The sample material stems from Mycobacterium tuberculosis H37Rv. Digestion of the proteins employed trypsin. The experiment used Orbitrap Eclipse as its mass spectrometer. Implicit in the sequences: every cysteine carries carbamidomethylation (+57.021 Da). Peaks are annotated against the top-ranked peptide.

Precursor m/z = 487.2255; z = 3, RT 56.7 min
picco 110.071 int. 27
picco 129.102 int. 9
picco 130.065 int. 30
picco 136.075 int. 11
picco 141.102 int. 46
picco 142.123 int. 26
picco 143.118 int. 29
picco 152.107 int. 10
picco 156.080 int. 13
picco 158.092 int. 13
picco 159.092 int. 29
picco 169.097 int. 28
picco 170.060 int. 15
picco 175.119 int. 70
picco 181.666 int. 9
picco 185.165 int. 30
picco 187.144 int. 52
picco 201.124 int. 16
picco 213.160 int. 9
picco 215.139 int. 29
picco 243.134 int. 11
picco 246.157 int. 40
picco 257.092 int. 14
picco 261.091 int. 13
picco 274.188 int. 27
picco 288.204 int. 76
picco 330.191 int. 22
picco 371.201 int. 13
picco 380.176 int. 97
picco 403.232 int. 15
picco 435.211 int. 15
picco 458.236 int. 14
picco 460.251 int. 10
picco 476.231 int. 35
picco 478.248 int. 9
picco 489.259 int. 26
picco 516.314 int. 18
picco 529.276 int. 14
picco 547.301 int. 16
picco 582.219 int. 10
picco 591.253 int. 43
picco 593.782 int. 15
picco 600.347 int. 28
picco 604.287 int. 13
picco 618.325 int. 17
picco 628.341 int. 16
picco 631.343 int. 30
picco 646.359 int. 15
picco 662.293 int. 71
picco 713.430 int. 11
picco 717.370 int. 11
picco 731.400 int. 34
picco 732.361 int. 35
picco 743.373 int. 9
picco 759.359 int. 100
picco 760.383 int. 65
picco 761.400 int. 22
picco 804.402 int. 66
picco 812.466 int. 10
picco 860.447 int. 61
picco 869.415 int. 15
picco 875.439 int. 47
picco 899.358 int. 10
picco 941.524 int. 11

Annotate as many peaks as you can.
{"y(1) +R": 175.119, "y(2) +L": 288.204, "y(3) +D": 403.232, "y(6) +AEE": 732.361, "y(7) +H": 869.415, "y(7) 2+": 435.211, "y(10) 2+ +PGY": 593.782, "b(5)": 591.253, "y(1)-NH3": 158.092, "imm. H": 110.071, "imm. Y": 136.075, "imm. W": 159.092}

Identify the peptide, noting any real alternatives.
1. WSPGYHAEEDLR 99%
Likely interfering peptide: AVPIHQAIVAPDAR/3 at m/z 486.61, with y(2) 246.157, y(4) 458.236, y(5) 529.276, y(6) 628.341, y(8) 812.466